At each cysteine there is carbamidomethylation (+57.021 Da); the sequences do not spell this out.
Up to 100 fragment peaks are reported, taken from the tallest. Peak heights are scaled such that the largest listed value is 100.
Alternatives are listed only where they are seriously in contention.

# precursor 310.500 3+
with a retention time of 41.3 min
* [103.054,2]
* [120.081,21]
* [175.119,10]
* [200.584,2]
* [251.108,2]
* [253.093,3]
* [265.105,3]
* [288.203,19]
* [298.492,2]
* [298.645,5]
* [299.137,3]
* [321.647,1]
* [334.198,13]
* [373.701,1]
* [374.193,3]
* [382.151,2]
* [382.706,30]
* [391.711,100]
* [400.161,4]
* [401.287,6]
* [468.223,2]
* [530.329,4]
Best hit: HFDEILR (0.70) / other (0.30)
Precursor neutral mass: 928.478 Da
Annotated peaks: 175.119 [y1], 288.203 [y2], 401.287 [y3], 530.329 [y4], 400.161 [b3], 200.584 [b3 2+], 265.105 [b4 2+], 321.647 [b5 2+], 382.151 [b3-H2O], 120.081 [imm(F)]

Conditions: Biological source: Mus musculus. Proteins were subjected to digestion with trypsin. Acquisition: CID on LTQ Orbitrap.